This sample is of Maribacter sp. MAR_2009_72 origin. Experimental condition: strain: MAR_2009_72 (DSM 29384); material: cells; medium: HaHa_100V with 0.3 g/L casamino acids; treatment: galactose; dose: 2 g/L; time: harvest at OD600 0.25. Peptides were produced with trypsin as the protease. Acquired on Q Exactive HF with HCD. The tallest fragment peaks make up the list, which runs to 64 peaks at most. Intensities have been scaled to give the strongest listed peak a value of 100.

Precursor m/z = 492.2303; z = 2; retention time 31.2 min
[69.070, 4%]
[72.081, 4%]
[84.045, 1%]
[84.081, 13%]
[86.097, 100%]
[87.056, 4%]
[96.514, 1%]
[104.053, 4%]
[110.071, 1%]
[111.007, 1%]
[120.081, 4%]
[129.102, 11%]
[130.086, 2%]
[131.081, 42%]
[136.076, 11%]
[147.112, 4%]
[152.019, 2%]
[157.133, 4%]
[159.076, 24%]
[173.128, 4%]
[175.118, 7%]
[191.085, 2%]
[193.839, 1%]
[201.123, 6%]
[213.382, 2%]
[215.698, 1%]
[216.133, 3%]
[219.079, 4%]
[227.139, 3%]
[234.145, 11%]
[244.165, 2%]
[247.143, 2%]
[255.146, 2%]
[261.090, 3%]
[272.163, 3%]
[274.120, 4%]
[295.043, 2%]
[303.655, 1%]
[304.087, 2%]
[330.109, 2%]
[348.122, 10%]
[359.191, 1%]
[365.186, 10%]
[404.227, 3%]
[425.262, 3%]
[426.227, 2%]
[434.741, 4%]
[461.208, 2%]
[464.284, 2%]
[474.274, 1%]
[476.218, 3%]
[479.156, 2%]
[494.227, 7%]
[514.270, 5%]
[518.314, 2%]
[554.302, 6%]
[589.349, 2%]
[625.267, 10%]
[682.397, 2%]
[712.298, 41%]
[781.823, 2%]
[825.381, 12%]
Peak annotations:
147.11,y1 +K
234.15,y2 +S
365.19,y3 +M
494.23,y4 +E
625.27,y5 +M
712.30,y6 +S
825.38,y7 +I
159.08,b2 +SA
272.16,b3 +I
359.19,b4 +S
129.10,y1-H2O
130.09,y1-NH3
216.13,y2-H2O
476.22,y4-H2O
131.08,a2
244.17,a3
173.13,int(IS-CO)
191.09,int(SM-CO)
201.12,int(IS)
219.08,int(SM)
261.09,int(ME)
330.11,int(SME-H2O)
348.12,int(SME)
461.21,int(ISME)
84.05,immonium E-H2O
84.08,immonium K-NH3
86.10,immonium L/I
104.05,immonium M
Candidates:
* SAISMEMSK - 99%
Formula: C39H70N10O15S2; Precursor error: -0.3 ppm; Share of listed intensity explained: 77%; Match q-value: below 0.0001; Source protein: Sec translocon accessory complex subunit YajC (yajC, A0A223V1M1); Precursor neutral mass: 982.446 Da; Order not fixed by the main ion series: S1-A2